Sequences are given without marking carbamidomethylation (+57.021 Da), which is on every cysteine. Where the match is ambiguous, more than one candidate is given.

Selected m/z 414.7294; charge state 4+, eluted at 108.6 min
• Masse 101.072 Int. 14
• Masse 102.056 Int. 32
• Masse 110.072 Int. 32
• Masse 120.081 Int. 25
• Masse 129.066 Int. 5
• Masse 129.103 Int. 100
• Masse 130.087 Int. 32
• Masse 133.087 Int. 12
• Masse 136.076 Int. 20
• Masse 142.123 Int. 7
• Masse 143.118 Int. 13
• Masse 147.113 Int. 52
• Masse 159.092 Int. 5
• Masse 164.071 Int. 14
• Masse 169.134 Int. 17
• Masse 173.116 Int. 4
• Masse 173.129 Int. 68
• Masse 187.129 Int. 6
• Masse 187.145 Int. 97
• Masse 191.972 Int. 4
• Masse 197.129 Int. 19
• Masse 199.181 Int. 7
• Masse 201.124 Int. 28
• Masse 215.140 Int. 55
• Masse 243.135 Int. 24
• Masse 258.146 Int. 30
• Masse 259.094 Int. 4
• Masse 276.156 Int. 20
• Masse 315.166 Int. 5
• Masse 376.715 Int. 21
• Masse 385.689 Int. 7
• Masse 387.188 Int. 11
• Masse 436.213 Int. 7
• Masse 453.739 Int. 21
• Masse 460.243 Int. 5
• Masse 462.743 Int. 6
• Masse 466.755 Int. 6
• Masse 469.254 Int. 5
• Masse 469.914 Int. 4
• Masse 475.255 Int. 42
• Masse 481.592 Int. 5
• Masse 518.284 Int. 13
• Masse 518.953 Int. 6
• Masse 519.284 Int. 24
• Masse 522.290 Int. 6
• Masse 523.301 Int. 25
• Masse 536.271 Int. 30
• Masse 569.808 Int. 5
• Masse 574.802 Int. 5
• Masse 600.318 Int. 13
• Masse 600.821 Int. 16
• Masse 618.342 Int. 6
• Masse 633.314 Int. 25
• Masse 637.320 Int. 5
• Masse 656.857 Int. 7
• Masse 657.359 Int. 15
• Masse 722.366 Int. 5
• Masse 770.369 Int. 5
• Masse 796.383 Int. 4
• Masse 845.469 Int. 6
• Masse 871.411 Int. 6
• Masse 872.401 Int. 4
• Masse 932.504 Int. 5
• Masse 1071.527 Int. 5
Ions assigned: 147.113 is y1 +K, 276.156 is y2 +E, 518.284 is y4 +IE, 633.314 is y5 +D, 770.369 is y6 +H, 385.689 is y6 2+, 871.411 is y7 +T, 436.213 is y7 2+, 1071.527 is y9 +SI, 536.271 is y9 2+, 600.318 is y10 2+ +K, 656.857 is y11 2+ +I, 518.953 is y13 3+ +IE, 215.140 is b2 +TI, 569.808 is b10 2+, 129.103 is y1-H2O, 130.087 is y1-NH3, 258.146 is y2-H2O, 387.188 is y3-H2O, 197.129 is b2-H2O, 187.145 is a2, 173.129 is int(SI-CO), 201.124 is int(SI), 243.135 is int(IE), 259.094 is int(EE), 102.056 is imm. E, 110.072 is imm. H, 600.821 is y10 2+ 13C
Best hit: TIEIKSITHDIEEK - 99%
Modifications: none
Molecular formula: C72H122N18O26
Precursor mass error: +6.5 ppm
Share of listed intensity explained: 66%
Backbone bonds with an ion: 11 of 13
Protein match: Septin-9 (SEPTIN9, Q9UHD8)
Location: 339-352
Observed mass: 1654.888 Da

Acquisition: Material from Homo sapiens was analysed. Recorded for this sample: material: colorectal tissue, microdissected cells (FFPE); clinical group: adenoma. The protease used was trypsin. Fragmented using HCD.